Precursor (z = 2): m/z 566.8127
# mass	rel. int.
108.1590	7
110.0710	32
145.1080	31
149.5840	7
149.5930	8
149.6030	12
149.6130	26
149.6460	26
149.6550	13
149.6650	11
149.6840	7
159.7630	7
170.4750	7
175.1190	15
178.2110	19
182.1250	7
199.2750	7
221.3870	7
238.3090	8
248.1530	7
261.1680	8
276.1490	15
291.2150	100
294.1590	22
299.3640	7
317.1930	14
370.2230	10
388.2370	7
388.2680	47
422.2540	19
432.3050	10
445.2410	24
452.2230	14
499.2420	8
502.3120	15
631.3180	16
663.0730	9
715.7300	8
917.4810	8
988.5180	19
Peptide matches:
1) (itraq4)-ATAQDNPK(itraq4), probability 0.99
Mods: an iTRAQ 4-plex tag on the N-terminus and an iTRAQ 4-plex tag on K8
Precursor error: -1.7 ppm
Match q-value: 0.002
Measured neutral mass: 1131.611 Da
Order not shown by the fragments: A3-D5
Ions assigned: 145.1080 (whole tag) | 291.2150 (y1) | 317.1930 (b2) | 370.2230 (b3-H2O) | 388.2680 (y2) | 502.3120 (y3) | 631.3180 (b5) | 917.4810 (y7)

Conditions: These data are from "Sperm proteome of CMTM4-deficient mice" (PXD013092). The sample is from Mus musculus. Recorded for this sample: material: sperm; itraq mix: Cmtm4 knockout and wild type. The proteins were cleaved with trypsin. Note that the instrument was Q Exactive.